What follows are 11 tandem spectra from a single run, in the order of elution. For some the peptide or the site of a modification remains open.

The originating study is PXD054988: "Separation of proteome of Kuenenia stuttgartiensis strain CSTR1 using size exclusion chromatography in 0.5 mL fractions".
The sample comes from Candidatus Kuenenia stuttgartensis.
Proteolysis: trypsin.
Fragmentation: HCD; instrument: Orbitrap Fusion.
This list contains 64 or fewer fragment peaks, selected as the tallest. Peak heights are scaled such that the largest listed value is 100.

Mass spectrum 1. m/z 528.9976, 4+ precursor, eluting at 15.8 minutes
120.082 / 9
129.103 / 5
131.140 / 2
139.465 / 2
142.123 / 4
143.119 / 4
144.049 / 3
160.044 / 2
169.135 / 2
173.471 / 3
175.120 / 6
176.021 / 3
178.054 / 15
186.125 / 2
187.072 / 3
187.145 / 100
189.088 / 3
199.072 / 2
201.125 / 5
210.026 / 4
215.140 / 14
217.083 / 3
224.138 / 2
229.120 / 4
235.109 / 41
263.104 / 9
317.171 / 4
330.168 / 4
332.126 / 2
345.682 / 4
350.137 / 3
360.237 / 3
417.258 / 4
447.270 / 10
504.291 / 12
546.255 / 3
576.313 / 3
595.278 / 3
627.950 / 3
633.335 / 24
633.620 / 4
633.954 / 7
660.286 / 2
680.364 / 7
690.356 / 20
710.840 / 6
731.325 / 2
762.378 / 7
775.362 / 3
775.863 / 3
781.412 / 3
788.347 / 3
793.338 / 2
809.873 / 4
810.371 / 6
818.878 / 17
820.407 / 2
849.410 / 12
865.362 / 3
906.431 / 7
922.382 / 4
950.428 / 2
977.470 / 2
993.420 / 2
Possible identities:
* TIDFSEK(cam)EEQSEGESGKR 30%
* TIDFSEKE(cam)EQSEGESGKR 20%
* TIDFSEKEE(cam)QSEGESGKR 20%
* other 30%
Too few site-determining ions to place the modification firmly.
Labelled peaks under the best match: 120.082: imm F, 175.120: y1, 186.125: int. GK, 187.072: int. EG, 187.145: a2, 189.088: int. SE-CO, 199.072: int. SE-H2O, 201.125: int. ID-CO, 215.140: b2, 217.083: int. SE, 224.138: y4²⁺, 229.120: int. ID, 235.109: int. FS, 263.104: int. DF, 317.171: y6²⁺, 330.168: b3, 332.126: int. DFS-H2O, 350.137: int. DFS, 360.237: y3, 447.270: y4, 546.255: y14³⁺, 576.313: y5, 595.278: y15³⁺, 633.335: y6, 633.620: y16³⁺, 633.954: y16³⁺ iso1, 710.840: y12²⁺, 762.378: y7, 775.362: y13²⁺, 775.863: y13²⁺ iso1, 809.873: y14-H2O²⁺, 810.371: y14-NH3²⁺, 818.878: y14²⁺, 849.410: y8, 977.470: y9

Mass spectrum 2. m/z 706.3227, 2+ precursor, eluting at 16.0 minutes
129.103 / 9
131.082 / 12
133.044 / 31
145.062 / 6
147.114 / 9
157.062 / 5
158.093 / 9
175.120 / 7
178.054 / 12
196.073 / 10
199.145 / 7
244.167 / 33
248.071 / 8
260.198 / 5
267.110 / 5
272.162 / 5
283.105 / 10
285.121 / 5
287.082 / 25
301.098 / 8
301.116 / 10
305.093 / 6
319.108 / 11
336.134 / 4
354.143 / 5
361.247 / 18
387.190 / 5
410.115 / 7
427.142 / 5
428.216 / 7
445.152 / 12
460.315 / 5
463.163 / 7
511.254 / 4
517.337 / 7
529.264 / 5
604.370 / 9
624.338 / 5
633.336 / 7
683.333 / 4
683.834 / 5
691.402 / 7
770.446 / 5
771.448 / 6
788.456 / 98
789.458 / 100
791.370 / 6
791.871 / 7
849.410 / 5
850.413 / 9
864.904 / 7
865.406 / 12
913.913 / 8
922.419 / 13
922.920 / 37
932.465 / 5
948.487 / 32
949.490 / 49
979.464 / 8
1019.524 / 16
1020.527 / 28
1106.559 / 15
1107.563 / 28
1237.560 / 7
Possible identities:
* GSC(cam)SAC(cam)PSSGVTLK with an M+1 precursor 99%
PTMs: carbamidomethylation on C3 and carbamidomethylation on C6
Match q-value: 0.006
Residues whose order the peaks leave open: G1-S2
Labelled peaks: 129.103: y1-H2O, 133.044: imm C(cam), 145.062: b2, 147.114: y1, 260.198: y2, 287.082: b3-H2O, 301.098: int. C(cam)SA-H2O, 305.093: b3, 319.108: int. C(cam)SA, 361.247: y3, 428.216: int. PSSGV, 445.152: b5-H2O, 460.315: y4, 463.163: b5, 517.337: y5, 529.264: int. PSSGVT, 604.370: y6, 691.402: y7, 770.446: y8-H2O, 771.448: y8-H2O iso1, 788.456: y8, 789.458: y8 iso1, 948.487: y9, 949.490: y9 iso1, 1019.524: y10, 1020.527: y10 iso1, 1106.559: y11, 1107.563: y11 iso1

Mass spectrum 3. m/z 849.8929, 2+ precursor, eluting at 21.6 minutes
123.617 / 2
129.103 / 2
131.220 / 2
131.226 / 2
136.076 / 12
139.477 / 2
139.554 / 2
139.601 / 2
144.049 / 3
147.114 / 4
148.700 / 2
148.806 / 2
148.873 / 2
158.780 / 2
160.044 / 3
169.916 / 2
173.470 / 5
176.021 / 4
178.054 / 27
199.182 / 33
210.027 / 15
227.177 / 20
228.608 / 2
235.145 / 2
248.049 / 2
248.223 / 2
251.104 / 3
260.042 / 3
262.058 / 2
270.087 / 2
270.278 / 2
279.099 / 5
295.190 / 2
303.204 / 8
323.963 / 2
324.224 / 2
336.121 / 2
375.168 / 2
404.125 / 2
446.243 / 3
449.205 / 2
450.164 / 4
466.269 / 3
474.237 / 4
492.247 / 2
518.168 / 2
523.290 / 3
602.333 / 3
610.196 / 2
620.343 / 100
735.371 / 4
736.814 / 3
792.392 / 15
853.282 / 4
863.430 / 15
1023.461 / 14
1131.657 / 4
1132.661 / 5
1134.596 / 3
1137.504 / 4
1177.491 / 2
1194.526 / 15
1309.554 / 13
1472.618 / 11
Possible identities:
* LIYDGNC(cam)AGDPGYGVK 99%
PTMs: carbamidomethylation on C7
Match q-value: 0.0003
Cleavage: one end was not made by the enzyme
Residues whose order the peaks leave open: G14-V15
Labelled peaks: 129.103: y1-H2O, 136.076: imm Y, 147.114: y1, 199.182: a2, 227.177: b2, 251.104: int. YD-CO, 279.099: int. YD, 303.204: y3, 336.121: int. YDG, 375.168: int. PGYG, 404.125: int. C(cam)AGD, 449.205: int. IYDG, 450.164: int. YDGN, 466.269: y4, 474.237: int. PGYGV, 523.290: y5, 620.343: y6, 735.371: y7, 736.814: y14²⁺, 792.392: y8, 863.430: y9, 1023.461: y10, 1137.504: y11, 1177.491: y12-NH3, 1194.526: y12, 1309.554: y13, 1472.618: y14

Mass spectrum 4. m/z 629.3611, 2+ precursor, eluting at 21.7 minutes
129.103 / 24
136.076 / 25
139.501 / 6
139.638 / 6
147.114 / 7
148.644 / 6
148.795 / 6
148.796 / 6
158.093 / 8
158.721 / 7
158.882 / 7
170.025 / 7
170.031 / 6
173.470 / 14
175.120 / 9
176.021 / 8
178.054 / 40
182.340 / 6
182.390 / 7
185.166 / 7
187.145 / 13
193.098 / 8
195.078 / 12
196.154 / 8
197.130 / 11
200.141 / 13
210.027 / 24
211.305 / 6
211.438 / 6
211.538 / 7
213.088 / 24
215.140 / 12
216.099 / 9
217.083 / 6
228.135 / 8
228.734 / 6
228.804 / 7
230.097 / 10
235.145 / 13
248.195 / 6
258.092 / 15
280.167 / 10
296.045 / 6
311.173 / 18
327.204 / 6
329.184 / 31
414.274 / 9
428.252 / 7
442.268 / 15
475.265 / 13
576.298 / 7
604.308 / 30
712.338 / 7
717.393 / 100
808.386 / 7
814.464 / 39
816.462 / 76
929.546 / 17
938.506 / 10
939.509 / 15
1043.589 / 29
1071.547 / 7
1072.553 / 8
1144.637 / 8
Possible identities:
* ITNLVIETAQR 99%
PTMs: none
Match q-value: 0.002
Cleavage: one end was not made by the enzyme
Residues whose order the peaks leave open: T8-Q10
Labelled peaks: 158.093: y1-NH3, 175.120: y1, 187.145: a2, 197.130: b2-H2O, 200.141: int. NL-CO, 215.140: b2, 216.099: int. TN, 228.135: int. NL, 311.173: b3-H2O, 327.204: int. NLV, 329.184: b3, 414.274: a4, 428.252: int. TNLV, 442.268: b4, 475.265: y4, 604.308: y5, 717.393: y6, 816.462: y7, 929.546: y8, 1043.589: y9, 1144.637: y10

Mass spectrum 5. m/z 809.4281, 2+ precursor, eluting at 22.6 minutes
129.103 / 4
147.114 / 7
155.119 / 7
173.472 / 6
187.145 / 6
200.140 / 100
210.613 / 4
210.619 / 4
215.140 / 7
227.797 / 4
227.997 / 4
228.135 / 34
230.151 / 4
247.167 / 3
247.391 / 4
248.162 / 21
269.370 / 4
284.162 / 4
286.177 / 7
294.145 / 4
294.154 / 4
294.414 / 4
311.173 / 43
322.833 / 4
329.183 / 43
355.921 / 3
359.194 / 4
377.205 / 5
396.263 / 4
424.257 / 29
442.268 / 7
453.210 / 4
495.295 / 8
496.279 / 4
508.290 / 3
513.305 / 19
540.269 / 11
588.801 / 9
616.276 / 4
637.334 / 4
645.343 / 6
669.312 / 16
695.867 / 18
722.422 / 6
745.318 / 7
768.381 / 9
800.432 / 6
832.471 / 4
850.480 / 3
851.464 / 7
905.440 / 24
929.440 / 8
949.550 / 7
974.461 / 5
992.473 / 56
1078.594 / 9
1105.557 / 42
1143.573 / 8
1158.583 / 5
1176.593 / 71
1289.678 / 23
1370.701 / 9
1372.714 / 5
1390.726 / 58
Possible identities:
* (cam)-GITIAISHVEYETK 30%
* other 70%
Labelled peaks: 129.103: y1-H2O, 147.114: y1, 187.145: int. IT-CO, 200.140: a2, 215.140: int. IT, 228.135: b2, 230.151: y2-H2O, 248.162: y2, 286.177: int. TIA, 311.173: b3-H2O, 329.183: b3, 359.194: y3-H2O, 377.205: y3, 424.257: b4-H2O, 442.268: b4, 453.210: int. SHVE, 495.295: b5-H2O, 513.305: b5, 540.269: y4, 588.801: y10²⁺, 645.343: y11²⁺, 669.312: y5, 695.867: y12²⁺, 768.381: y6, 800.432: parent-H2O²⁺, 832.471: b8-H2O, 850.480: b8, 905.440: y7, 949.550: b9, 974.461: y8-H2O, 992.473: y8, 1078.594: b10, 1105.557: y9, 1158.583: y10-H2O, 1176.593: y10, 1289.678: y11, 1370.701: b12, 1372.714: y12-H2O, 1390.726: y12

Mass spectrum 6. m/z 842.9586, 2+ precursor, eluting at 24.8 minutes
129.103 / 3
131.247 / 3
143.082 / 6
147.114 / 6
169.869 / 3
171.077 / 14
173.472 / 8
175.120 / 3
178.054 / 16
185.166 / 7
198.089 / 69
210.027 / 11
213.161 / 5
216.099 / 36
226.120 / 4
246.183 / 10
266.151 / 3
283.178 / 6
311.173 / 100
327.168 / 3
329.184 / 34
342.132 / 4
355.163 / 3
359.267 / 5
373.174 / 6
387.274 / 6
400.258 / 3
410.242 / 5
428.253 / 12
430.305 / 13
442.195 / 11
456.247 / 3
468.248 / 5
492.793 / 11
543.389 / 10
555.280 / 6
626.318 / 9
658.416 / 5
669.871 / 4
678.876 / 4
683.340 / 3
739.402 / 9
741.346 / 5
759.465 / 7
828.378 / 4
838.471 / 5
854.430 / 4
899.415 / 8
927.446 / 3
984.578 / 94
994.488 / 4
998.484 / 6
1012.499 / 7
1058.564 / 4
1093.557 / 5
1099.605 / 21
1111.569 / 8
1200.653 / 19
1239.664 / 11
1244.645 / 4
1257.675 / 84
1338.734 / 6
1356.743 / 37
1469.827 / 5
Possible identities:
* (cam)-GTIVGTDPQTDIAIVK 55%
* other 45%
Labelled peaks: 129.103: y1-H2O, 147.114: y1, 185.166: int. IV-CO, 198.089: b2-H2O, 213.161: int. IV, 216.099: b2, 226.120: int. PQ, 246.183: y2, 311.173: b3-H2O, 327.168: int. PQT, 329.184: b3, 359.267: y3, 373.174: int. VGTD, 400.258: a4, 410.242: b4-H2O, 428.253: b4, 430.305: y4, 442.195: int. TDPQ, 492.793: y9²⁺, 543.389: y5, 555.280: int. PQTDI, 626.318: int. PQTDIA, 658.416: y6, 669.871: y13-H2O²⁺, 678.876: y13²⁺, 683.340: b7-H2O, 759.465: y7, 984.578: y9, 1099.605: y10, 1200.653: y11, 1239.664: y12-H2O, 1257.675: y12, 1338.734: y13-H2O, 1356.743: y13, 1469.827: y14

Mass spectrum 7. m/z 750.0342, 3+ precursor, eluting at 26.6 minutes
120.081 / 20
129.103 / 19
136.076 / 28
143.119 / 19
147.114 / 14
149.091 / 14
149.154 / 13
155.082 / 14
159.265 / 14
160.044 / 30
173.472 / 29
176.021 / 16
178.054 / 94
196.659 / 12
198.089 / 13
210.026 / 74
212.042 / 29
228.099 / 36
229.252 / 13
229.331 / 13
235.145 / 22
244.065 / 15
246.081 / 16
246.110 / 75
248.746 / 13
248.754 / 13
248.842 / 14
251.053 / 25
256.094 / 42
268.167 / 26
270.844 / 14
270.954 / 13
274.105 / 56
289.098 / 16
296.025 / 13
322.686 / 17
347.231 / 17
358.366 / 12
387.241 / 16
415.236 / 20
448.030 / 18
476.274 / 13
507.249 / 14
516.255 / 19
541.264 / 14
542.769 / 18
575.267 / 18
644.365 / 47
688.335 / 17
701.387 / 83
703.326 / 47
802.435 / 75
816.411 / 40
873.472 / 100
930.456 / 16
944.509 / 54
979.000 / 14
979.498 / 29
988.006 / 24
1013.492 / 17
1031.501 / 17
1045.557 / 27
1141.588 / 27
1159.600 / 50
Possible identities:
* (cam)-SEPGLFC(cam)QINTAATGPAETVK 70%
* other 30%
Labelled peaks: 120.081: imm F, 129.103: y1-H2O, 147.114: y1, 155.082: int. PG, 246.110: a2, 256.094: b2-H2O, 268.167: int. PGL, 274.105: b2, 289.098: int. C(cam)Q, 322.686: y6²⁺, 347.231: y3, 415.236: int. PGLF, 476.274: y4, 541.264: b5, 575.267: int. PGLFC(cam), 644.365: y6, 688.335: b6, 701.387: y7, 703.326: int. PGLFC(cam)Q, 802.435: y8, 873.472: y9, 944.509: y10, 979.000: y19-H2O²⁺, 979.498: y19-NH3²⁺, 988.006: y19²⁺, 1045.557: y11, 1141.588: y12-H2O, 1159.600: y12

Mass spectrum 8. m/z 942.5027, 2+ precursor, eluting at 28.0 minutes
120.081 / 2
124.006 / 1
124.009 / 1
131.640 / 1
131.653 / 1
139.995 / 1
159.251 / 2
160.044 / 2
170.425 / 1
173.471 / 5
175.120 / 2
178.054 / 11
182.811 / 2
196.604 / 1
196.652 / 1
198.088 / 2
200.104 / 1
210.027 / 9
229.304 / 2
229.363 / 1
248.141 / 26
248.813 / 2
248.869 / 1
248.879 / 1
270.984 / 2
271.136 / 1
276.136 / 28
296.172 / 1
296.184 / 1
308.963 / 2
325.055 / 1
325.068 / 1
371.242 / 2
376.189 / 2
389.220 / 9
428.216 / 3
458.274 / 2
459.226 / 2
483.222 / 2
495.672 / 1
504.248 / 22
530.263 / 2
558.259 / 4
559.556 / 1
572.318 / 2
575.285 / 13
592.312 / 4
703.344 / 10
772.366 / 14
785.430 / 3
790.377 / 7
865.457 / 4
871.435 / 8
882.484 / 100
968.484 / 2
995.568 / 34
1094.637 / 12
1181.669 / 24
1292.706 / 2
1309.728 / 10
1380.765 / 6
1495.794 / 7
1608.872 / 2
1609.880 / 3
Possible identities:
* (cam)-AFLDAQSVIPGGVNSPVR 70%
* other 30%
Labelled peaks: 120.081: imm F, 175.120: y1, 200.104: int. AQ, 248.141: a2, 276.136: b2, 371.242: y3, 376.189: int. FLD, 389.220: b3, 428.216: int. LDAQ, 458.274: y4, 504.248: b4, 572.318: y5, 575.285: b5, 703.344: b6, 772.366: b7-H2O, 785.430: y8, 790.377: b7, 865.457: y9-NH3, 871.435: b8-H2O, 882.484: y9, 995.568: y10, 1094.637: y11, 1181.669: y12, 1292.706: y13-NH3, 1309.728: y13, 1380.765: y14, 1495.794: y15, 1608.872: y16, 1609.880: y16 iso1

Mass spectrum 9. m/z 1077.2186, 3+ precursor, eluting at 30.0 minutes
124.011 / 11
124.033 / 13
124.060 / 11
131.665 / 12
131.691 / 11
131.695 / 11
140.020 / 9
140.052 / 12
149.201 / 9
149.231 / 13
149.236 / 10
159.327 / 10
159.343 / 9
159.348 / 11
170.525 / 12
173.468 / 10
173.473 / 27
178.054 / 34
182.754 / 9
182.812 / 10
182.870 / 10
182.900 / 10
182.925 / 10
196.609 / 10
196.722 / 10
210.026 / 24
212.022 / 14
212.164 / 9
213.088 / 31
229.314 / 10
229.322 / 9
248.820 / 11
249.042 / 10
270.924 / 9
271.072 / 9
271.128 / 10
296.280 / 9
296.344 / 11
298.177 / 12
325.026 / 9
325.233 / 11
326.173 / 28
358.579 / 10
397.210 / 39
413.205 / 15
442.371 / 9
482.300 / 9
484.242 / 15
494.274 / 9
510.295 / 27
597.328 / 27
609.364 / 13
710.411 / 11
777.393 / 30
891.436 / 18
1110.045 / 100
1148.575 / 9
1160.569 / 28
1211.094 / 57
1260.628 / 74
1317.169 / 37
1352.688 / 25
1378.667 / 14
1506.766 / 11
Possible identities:
* LSPDIAIVTTPGGWISDKTESGINPGEGYVR 90%
PTMs: none
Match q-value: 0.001
Cleavage: one end was not made by the enzyme
Residues whose order the peaks leave open: L1-P3, P11-D17, T19-E20, S21-I23, P25-E27, G28-R31
Labelled peaks: 213.088: int. PD, 298.177: b3, 326.173: int. PDI, 397.210: int. PDIA, 413.205: b4, 494.274: y4, 510.295: int. PDIAI, 597.328: b6, 609.364: int. PDIAIV, 710.411: b7, 777.393: y7, 891.436: y8, 1110.045: y21²⁺, 1148.575: y11, 1160.569: y22²⁺, 1211.094: y23²⁺, 1260.628: y24²⁺, 1317.169: y25²⁺, 1352.688: y26²⁺, 1378.667: y13, 1506.766: y14

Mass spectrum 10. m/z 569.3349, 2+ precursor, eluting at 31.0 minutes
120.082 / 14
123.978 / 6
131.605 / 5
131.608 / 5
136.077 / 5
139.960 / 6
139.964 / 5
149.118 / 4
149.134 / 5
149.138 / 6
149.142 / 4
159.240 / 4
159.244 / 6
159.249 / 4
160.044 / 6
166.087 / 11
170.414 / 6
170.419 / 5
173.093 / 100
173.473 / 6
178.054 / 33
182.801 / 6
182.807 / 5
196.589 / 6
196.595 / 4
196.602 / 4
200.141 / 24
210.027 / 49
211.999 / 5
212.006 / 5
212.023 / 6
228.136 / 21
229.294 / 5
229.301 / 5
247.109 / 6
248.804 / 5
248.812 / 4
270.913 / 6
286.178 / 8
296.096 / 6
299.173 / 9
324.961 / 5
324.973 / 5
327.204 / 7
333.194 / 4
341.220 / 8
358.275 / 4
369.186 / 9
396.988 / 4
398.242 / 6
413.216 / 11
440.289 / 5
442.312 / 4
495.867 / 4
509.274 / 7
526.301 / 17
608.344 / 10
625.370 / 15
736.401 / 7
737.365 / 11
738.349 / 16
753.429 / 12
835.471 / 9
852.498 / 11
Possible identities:
* NIGQIVQVIGP 99%
PTMs: none
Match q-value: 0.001
Cleavage: one end was not made by the enzyme
Residues whose order the peaks leave open: N1-I2, G3-Q4, G10-P11
Labelled peaks: 173.093: y2, 200.141: a2, 228.136: b2, 286.178: y3, 299.173: int. IGQ, 327.204: int. VQV, 341.220: int. QIV, 398.242: int. GQIV, 413.216: b4, 440.289: int. IVQV, 509.274: b5-NH3, 526.301: b5, 608.344: b6-NH3, 625.370: b6, 736.401: b7-NH3, 753.429: b7, 835.471: b8-NH3, 852.498: b8

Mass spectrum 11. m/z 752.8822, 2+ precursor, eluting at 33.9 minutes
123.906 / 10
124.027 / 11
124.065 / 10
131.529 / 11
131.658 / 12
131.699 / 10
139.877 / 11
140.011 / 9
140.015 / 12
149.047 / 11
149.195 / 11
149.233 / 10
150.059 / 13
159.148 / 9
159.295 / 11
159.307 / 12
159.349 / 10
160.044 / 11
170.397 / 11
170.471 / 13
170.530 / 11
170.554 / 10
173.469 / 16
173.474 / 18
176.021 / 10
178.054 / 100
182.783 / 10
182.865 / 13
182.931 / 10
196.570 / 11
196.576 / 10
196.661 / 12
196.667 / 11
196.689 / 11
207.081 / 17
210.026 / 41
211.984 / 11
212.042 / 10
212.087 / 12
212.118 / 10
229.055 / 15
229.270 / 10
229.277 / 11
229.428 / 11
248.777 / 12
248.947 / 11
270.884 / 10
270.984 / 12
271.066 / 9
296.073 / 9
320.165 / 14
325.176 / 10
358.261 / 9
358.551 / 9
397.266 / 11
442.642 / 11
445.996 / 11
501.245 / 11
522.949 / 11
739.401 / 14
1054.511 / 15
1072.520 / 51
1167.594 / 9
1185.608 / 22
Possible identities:
* EADKSLIEDAILGM 90%
PTMs: none
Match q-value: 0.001
Cleavage: one end was not made by the enzyme
Residues whose order the peaks leave open: E1-D9
Labelled peaks: 150.059: y1, 207.081: y2, 320.165: y3, 501.245: b9²⁺, 739.401: b7-H2O, 1054.511: b10-H2O, 1072.520: b10, 1167.594: b11-H2O, 1185.608: b11